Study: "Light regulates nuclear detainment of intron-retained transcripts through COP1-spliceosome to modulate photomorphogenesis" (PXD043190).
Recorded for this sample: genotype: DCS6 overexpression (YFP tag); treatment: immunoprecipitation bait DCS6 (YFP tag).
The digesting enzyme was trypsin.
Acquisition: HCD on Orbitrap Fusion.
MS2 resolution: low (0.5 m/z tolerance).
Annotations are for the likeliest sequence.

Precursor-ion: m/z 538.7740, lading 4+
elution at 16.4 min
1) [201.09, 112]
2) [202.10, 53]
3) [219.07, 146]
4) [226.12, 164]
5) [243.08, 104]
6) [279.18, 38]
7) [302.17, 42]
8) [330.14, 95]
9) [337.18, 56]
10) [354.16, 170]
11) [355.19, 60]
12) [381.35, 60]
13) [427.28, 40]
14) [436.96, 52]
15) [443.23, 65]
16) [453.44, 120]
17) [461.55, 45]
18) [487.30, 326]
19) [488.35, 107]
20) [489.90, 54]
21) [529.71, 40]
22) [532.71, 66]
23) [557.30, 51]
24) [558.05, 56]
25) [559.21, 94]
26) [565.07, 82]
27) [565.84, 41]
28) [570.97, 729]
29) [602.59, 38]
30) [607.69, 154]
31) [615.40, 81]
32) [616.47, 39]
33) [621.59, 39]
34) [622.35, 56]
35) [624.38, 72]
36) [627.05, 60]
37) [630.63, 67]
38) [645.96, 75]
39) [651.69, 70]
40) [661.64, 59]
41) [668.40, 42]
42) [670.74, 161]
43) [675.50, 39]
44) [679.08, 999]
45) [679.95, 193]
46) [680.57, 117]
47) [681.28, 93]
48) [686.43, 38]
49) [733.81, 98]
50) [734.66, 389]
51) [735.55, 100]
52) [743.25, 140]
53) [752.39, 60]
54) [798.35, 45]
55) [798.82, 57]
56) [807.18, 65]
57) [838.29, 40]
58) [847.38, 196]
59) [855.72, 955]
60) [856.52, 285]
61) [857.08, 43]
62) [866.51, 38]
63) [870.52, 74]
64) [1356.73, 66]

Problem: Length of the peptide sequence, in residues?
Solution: Length: 19 residues.

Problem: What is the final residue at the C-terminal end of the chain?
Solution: R, that is, arginine.

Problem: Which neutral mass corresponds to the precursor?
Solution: 2151.067 Da, obtained as 4 × (m/z − 1.00728).

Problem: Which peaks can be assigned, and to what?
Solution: 487.30 = y4, 615.40 = y5 +K, 752.39 = y6 +H, 866.51 = y7 +N, 630.63 = y10++ +QQH, 1356.73 = y11 +P, 679.08 = y11++, 743.25 = y12++ +Q, 807.18 = y13++ +Q, 855.72 = y14++ +P, 570.97 = y14+++, 680.57 = y18+++, 201.09 = b2 +IS, 443.23 = b5 +GGQ, 668.40 = b7 +PQ, 557.30 = y9-H2O++, 733.81 = y12-H2O++, 488.35 = y4 iso1, 616.47 = y5 iso1

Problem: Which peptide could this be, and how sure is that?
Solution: ISGGQPQQPQQHNHKPSQR
Certainty: 99%